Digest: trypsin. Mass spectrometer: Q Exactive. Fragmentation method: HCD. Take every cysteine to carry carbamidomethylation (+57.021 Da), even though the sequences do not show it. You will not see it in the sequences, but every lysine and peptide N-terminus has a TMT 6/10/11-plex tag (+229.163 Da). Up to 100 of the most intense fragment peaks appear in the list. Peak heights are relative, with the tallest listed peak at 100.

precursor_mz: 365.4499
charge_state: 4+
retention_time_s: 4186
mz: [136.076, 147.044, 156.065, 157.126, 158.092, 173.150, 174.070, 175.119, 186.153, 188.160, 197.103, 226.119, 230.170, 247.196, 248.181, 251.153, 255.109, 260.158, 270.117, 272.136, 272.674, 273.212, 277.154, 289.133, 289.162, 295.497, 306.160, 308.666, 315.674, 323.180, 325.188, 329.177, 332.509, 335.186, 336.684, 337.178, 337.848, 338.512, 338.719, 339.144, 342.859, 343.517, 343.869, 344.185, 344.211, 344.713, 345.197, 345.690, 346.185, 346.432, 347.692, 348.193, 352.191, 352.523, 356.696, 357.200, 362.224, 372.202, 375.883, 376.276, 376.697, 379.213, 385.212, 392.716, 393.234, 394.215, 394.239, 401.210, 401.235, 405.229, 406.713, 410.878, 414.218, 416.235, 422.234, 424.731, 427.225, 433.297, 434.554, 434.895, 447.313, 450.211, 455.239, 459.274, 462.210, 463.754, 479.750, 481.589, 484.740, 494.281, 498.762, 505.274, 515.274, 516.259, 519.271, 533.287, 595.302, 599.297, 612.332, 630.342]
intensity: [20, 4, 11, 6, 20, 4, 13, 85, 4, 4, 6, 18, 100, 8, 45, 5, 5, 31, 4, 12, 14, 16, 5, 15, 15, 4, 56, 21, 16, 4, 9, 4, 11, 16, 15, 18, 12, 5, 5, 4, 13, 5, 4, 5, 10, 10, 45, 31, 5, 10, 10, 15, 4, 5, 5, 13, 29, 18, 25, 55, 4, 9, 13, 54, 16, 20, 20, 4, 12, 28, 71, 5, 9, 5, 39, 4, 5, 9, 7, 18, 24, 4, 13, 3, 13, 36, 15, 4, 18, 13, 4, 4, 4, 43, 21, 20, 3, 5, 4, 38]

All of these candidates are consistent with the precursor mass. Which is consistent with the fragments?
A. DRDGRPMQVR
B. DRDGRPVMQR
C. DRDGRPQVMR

C: DRDGRPQVMR.

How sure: 99%
Ions assigned: 175.119: y1, 306.160: y2, 405.229: y3, 533.287: y4, 630.342: y5, 315.674: y5²⁺, 422.234: y7²⁺, 479.750: y8²⁺, 372.202: y9³⁺, 345.197: b1, 251.153: b2²⁺, 308.666: b3²⁺, 337.178: b4²⁺, 277.154: b5³⁺, 463.754: b6²⁺, 352.191: b7³⁺, 385.212: b8³⁺, 158.092: y1-NH3, 289.133: y2-NH3, 515.274: y4-H2O, 516.259: y4-NH3, 599.297: b3-NH3, 406.713: b5-NH3²⁺, 455.239: b6-NH3²⁺, 519.271: b7-NH3²⁺, 226.119: int. PQ, 272.136: int. RD, 325.188: int. PQV, 230.170: intact tag, 352.523: b7³⁺ M+1